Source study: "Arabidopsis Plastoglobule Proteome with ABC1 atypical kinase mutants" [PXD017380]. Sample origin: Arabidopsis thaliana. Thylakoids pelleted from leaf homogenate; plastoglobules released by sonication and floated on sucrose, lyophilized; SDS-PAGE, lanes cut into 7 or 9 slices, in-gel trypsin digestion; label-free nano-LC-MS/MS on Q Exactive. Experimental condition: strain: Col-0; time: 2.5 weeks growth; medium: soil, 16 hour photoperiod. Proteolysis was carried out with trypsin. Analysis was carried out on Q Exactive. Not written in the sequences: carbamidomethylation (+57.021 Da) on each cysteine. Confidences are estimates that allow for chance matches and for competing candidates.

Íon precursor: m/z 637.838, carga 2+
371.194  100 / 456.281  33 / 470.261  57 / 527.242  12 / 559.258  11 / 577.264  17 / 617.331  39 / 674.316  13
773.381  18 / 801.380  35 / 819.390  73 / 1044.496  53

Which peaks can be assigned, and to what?
* 456.281 = y_4
* 371.194 = b_3
* 470.261 = b_4
* 617.331 = b_5
* 819.390 = b_7
* 1044.496 = b_9
* 801.380 = b_7-H2O

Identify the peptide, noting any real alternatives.
LEQVFSDPQVL - almost certain

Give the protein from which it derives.
ATP synthase subunit delta, chloroplastic (ATPD, Q9SSS9), residues 79 to 89.

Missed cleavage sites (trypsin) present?
No.